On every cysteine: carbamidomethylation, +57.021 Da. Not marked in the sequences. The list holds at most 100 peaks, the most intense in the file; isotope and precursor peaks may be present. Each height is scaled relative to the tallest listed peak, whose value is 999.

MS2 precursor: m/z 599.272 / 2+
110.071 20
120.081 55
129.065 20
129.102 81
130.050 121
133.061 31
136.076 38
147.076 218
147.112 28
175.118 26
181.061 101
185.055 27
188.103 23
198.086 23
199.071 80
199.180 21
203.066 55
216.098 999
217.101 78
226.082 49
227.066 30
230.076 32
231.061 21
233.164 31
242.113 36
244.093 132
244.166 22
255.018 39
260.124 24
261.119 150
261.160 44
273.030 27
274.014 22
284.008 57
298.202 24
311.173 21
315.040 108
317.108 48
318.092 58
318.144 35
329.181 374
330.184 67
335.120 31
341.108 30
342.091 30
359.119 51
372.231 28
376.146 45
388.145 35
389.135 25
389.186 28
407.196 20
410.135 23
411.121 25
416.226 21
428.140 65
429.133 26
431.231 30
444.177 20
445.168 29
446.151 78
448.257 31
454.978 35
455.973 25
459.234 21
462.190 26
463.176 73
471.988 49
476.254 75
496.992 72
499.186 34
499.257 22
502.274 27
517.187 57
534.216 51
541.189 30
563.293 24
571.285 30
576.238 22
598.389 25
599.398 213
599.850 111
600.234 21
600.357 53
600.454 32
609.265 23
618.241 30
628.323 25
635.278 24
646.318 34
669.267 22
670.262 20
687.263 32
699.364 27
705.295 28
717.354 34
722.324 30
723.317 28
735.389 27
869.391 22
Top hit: SQIFSTASDNQ
Estimated confidence: near certain, 99%
Calculated monoisotopic mass: 1196.5309 Da; Backbone bonds with an ion: 8 of 10; Organism: Homo sapiens; Observed mass: 1196.529 Da
Peaks accounted for:
216.098	b2
329.181	b3
147.076	y1
261.119	y2
244.093	y2-17
130.050	y1-17
199.071	b2-17
446.151	y4-17
217.101	b2 isotope
476.254	b4
463.176	y4
330.184	b3 isotope
517.187	y5-17
203.066	int(SD)
120.081	Imm-F
359.119	y3-17
534.216	y5
317.108	int(SDN)
376.146	y3
261.160	int(IF)
242.113	int(STA-18)
388.145	int(ASDN)
646.318	b6-18
717.354	b7-18
230.076	int(DN)
233.164	int(IF-28)
448.257	a4
618.241	y6-17
445.168	y4-18
185.055	int(SD-18)
260.124	int(STA)
198.086	b2-18
188.103	a2
311.173	b3-18
129.065	y1-18

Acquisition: Sample organism: Homo sapiens. The data were collected using HCD fragmentation.